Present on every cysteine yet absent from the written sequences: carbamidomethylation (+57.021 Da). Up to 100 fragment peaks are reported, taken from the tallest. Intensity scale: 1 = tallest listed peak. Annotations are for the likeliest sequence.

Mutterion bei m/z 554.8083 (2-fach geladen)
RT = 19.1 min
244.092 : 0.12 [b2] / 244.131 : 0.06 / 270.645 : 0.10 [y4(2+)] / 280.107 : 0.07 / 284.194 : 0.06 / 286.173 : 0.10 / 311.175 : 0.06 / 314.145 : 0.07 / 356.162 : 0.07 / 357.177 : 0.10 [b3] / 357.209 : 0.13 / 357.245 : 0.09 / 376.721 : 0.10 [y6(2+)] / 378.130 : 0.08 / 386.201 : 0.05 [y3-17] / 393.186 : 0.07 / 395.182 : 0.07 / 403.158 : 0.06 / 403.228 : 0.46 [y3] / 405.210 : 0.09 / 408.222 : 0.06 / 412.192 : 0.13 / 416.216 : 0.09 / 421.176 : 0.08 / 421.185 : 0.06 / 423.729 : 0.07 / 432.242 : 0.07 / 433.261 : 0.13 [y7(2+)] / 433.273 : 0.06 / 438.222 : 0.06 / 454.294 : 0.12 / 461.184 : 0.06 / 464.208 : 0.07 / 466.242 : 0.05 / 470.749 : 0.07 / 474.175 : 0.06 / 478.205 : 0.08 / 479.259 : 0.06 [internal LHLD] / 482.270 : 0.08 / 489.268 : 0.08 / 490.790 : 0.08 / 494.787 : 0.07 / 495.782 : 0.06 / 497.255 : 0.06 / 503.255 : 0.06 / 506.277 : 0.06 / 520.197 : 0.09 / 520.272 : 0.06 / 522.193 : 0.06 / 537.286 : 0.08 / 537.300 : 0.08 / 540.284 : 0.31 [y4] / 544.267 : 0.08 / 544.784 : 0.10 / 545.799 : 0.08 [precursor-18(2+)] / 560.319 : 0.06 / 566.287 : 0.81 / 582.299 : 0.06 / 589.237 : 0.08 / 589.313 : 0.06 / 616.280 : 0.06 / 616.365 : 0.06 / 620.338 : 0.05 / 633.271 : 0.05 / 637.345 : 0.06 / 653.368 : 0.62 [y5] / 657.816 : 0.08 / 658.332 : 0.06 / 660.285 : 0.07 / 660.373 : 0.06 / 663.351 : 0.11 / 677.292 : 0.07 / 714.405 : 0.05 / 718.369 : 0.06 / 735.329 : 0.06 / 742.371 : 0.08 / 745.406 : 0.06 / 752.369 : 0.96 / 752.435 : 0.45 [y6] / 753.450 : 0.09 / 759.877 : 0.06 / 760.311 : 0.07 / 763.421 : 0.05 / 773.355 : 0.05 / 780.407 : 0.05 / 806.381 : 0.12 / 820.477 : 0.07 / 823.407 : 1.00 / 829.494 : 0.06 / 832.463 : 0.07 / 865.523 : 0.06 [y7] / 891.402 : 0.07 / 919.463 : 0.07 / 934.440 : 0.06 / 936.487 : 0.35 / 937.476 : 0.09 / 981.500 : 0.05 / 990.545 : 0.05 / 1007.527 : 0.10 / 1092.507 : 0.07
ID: ENLVLHLDR, probability 95%
Chemical formula: C48H81N15O15; Precursor error: -1.5 ppm; Backbone bonds with an ion: 5 of 8; From protein: Signal-induced proliferation-associated 1-like protein 1 (SIPA1L1, O43166); Neutral mass: 1107.602 Da; Residues whose order the peaks leave open: E1-N2, L7-R9

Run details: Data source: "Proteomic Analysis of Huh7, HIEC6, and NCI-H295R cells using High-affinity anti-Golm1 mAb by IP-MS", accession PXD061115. The sample material stems from Homo sapiens. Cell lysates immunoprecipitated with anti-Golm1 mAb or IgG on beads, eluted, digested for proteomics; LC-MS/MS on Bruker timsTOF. Conditions of this sample: strain: NCI-H295R; treatment: control IgG pull-down; extract: immunoprecipitation. Proteolytic enzyme: trypsin. Data acquired on Bruker Daltonics timsTOF series.